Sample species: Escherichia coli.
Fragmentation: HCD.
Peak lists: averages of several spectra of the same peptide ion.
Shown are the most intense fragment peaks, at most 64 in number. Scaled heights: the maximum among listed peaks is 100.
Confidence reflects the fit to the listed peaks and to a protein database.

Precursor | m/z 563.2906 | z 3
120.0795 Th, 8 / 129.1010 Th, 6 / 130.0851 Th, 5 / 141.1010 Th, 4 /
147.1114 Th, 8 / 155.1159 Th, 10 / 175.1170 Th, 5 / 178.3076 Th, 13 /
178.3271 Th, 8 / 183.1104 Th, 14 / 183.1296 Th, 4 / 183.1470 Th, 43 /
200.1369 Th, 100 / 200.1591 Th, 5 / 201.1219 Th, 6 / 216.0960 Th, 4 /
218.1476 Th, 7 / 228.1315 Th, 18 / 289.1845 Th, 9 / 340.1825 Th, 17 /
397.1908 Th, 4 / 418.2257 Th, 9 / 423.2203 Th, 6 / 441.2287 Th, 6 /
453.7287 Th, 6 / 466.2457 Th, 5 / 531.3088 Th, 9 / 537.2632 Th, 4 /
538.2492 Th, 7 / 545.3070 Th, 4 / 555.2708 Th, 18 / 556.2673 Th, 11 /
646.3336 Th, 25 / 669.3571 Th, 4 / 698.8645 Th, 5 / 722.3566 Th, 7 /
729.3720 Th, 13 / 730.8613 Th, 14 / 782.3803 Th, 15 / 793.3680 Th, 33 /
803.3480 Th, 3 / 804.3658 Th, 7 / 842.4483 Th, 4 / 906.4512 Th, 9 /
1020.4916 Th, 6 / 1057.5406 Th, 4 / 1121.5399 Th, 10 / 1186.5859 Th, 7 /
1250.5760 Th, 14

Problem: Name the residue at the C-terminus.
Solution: Lysine, symbol K.

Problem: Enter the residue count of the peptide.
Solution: Residue count: 15.

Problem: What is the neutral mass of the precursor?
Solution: M = (m/z − 1.00728) × 3 = 1686.850 Da.

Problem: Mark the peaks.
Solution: 129.10 is y1-H2O+ | 130.09 is y1-NH3+ | 147.11 is y1+ | 200.14 is a2+ | 201.12 is y2-NH3+ | 216.10 is internal TN | 218.15 is y2+ | 228.13 is b2+ | 289.18 is y3+ | 340.18 is internal PIE | 397.19 is y7++ | 418.23 is y4+ | 441.23 is internal PIET | 453.73 is y8++ | 531.31 is y5+ | 555.27 is internal PIETN | 556.27 is internal PIETN iso1 | 646.33 is y6+ | 698.86 is y13-CH4SO++ | 729.37 is y7-CH4SO+ | 730.86 is y13++ | 793.37 is y7+ | 842.45 is y8-CH4SO+ | 906.45 is y8+ | 1020.49 is y9+ | 1057.54 is y10-CH4SO+ | 1121.54 is y10+ | 1186.59 is y11-CH4SO+ | 1250.58 is y11+

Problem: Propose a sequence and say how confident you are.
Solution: NLPIETNIM(ox)DLEAAK - 99%

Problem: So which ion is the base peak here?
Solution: That peak, m/z 200.1369, is a2+: the first 2 residues (NL), charge 1+, minus CO.